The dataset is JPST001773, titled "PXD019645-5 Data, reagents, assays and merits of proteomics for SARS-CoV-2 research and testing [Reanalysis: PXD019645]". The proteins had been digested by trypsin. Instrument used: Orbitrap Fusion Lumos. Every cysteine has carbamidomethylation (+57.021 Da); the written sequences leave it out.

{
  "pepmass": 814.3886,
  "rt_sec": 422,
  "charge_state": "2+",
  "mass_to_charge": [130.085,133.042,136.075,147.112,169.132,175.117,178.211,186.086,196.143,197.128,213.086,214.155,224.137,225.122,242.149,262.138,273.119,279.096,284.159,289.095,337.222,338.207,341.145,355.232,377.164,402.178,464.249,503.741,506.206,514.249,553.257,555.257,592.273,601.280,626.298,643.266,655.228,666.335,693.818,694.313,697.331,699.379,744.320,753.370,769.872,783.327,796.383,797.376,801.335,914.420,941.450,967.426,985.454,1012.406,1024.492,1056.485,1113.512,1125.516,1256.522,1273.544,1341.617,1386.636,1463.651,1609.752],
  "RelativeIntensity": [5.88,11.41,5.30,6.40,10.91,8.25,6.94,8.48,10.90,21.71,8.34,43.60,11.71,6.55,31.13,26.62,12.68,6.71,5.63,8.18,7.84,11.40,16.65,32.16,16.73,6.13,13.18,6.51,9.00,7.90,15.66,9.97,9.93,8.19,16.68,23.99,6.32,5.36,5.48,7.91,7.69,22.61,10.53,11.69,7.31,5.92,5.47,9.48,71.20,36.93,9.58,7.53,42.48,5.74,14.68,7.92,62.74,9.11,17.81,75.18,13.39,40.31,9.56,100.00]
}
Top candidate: QLLCGAAIGTHEDDK
Conf.: 99%
Other candidates: -
Modifications: only the fixed ones | Formula: C67H110N20O25S | Monoisotopic mass: 1626.7672 Da | Backbone bonds with an ion: 13 of 14
What each peak is:
1273.54  y12
801.34  y7
1113.51  y11
214.16  a2
985.45  y9
1386.64  y13
914.42  y8
355.23  b3
242.15  b2
262.14  y2
643.27  y5
1256.52  y12-NH3
377.16  y3
626.30  b6-NH3
224.14  b2-H2O
133.04  immonium C(cam)
338.21  b3-NH3
744.32  y6
555.26  b5-NH3
1463.65  b14-H2O
506.21  y4
289.10  int. CGA
1056.49  y10
694.31  y13 2+ isotope
337.22  b3-H2O
697.33  b7-NH3
225.12  b2-NH3
147.11  y1
402.18  int. LCGA
783.33  y7-H2O
130.09  y1-NH3
693.82  y13 2+